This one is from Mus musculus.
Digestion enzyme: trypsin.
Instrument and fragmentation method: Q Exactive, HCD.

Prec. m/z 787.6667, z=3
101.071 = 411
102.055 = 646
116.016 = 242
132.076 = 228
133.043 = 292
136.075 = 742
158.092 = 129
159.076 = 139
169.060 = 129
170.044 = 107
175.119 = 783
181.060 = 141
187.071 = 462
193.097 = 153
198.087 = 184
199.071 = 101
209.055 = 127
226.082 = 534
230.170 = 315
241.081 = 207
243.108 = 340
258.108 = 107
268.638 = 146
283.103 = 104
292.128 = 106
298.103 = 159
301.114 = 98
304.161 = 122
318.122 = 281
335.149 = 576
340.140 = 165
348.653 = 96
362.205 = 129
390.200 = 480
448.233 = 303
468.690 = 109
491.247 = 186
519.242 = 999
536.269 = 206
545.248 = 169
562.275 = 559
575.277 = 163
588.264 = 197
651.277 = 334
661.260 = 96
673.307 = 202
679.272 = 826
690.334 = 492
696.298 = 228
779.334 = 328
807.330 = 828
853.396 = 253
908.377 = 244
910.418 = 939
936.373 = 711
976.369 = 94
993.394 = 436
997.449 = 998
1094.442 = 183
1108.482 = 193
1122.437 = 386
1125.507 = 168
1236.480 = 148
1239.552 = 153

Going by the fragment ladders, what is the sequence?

With a charge of 3+, the precursor at m/z 787.6667 amounts to 2359.978 Da as a neutral molecule.

y series, read from the C-terminus, starting from water plus a proton (19.018):
y1 175.119: +156.101 = R
y2 335.149: +160.030 = C(+57.02)
y3 448.233: +113.084 = L/I
y4 562.275: +114.042 = N
y5 690.334: +128.059 = Q
y6 853.396: +163.062 = Y
y7 910.418: +57.022 = G
y8 997.449: +87.031 = S
y9 1125.507: +128.058 = Q
y10 1239.552: +114.045 = N
Gap from the last y ion to MH+: 1121.43 = a gap, not read here

The b ions, taken from the N-terminus, build up from a proton (1.007):
b1 390.200: +389.193 = C(+57.02) with the terminal +229.16
b2 519.242: +129.042 = E
b3 679.272: +160.030 = C(+57.02)
b4 807.330: +128.058 = Q
b5 936.373: +129.043 = E
b6 993.394: +57.021 = G
b7 1122.437: +129.043 = E
b8 1236.480: +114.043 = N

The matched peptide is [TMT6plex]-C[Carbamidomethyl]EC[Carbamidomethyl]QEGENQSGYQNLC[Carbamidomethyl]R, calculated mass 2359.978 Da. The steps do not tell L from I, so the letters chosen there are not shown by the ladders.

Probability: 99%
Interpreted peaks:
175.119 → y1
335.149 → y2
448.233 → y3
562.275 → y4
690.334 → y5
853.396 → y6
910.418 → y7
997.449 → y8
1125.507 → y9
1239.552 → y10
390.200 → b1
519.242 → b2
679.272 → b3
807.330 → b4
936.373 → b5
993.394 → b6
1122.437 → b7
1236.480 → b8
158.092 → y1-NH3
318.122 → y2-NH3
545.248 → y4-NH3
673.307 → y5-NH3
1108.482 → y9-NH3
661.260 → b3-H2O
976.369 → b6-NH3
362.205 → a1
491.247 → a2
651.277 → a3
779.334 → a4
908.377 → a5
1094.442 → a7
159.076 → internal-EG-CO
169.060 → internal-EG-H2O
187.071 → internal-EG
243.108 → internal-NQ
258.108 → internal-QE
283.103 → internal-GEN-H2O
292.128 → internal-YQ
301.114 → internal-GEN
101.071 → Q immonium
102.055 → E immonium
133.043 → C(cam) immonium
136.075 → Y immonium
230.170 → whole tag